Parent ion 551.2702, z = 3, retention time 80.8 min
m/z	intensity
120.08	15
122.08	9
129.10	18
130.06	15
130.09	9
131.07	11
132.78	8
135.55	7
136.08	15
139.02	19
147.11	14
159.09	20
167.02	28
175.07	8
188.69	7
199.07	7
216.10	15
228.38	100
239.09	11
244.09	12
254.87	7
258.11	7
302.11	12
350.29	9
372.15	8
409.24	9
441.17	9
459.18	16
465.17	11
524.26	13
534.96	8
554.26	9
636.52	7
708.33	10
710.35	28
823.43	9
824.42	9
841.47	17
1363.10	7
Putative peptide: NEQSLQEIWDYVK 0.99
Chemical formula: C74H110N18O25
Theoretical neutral mass: 1650.7890 Da
Share of listed intensity explained: 39%
Backbone bonds with an ion: 8 of 12
Measured neutral mass: 1650.789 Da
Order taken from the database: N1-E2, L5-E7, Y11-V12
Peak identities:
129.10 → y(1)-H2O
130.09 → y(1)-NH3
136.08 → Y immonium
147.11 → y(1)
159.09 → W immonium
216.10 → a(2)
244.09 → b(2)
372.15 → b(3)
409.24 → y(3)
441.17 → b(4)-H2O
459.18 → b(4)
465.17 → int. WDY
524.26 → y(4)
554.26 → b(5)-H2O
710.35 → y(5)
823.43 → y(6)

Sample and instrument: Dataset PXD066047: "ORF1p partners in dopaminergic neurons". Organisms in this study: Homo sapiens and Mus musculus. Sample conditions: material: differentiated dopaminergic neurons. Digested with trypsin. MS instrument: Orbitrap Exploris 480 | fragmentation: HCD.